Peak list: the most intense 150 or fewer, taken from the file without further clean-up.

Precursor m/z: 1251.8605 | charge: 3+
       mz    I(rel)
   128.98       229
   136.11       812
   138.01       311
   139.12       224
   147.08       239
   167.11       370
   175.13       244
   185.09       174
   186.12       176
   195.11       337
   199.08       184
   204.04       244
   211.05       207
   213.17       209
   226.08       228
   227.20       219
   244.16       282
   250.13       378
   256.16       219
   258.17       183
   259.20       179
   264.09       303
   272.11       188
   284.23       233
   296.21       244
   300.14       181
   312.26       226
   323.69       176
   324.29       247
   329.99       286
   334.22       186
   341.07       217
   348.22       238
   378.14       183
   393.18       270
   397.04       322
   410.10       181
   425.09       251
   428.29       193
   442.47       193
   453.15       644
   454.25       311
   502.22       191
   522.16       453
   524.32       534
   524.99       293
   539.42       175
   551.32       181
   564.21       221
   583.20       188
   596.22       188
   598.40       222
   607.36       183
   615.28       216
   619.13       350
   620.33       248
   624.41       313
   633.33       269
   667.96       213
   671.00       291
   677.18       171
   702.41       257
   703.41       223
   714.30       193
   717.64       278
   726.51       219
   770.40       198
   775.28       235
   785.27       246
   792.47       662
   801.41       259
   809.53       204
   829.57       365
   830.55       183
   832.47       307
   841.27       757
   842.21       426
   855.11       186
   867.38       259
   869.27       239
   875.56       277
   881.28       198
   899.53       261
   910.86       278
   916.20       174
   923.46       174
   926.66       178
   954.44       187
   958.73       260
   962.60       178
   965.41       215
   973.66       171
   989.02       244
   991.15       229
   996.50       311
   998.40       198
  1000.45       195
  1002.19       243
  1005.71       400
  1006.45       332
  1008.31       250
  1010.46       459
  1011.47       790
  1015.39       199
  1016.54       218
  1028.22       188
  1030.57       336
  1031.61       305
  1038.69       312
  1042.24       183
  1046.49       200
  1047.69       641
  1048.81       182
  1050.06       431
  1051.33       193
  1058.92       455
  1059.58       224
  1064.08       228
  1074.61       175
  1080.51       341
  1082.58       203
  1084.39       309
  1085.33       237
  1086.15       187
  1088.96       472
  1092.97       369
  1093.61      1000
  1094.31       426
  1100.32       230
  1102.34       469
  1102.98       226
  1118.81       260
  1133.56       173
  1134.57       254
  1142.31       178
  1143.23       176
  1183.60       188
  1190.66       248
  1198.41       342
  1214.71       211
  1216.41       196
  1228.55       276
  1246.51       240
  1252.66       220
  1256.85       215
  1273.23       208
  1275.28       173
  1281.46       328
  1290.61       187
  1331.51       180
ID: unidentified

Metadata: The sample derives from Mus musculus. These spectra were measured on Orbitrap Fusion Lumos. Fragment m/z values are accurate only to about 0.5.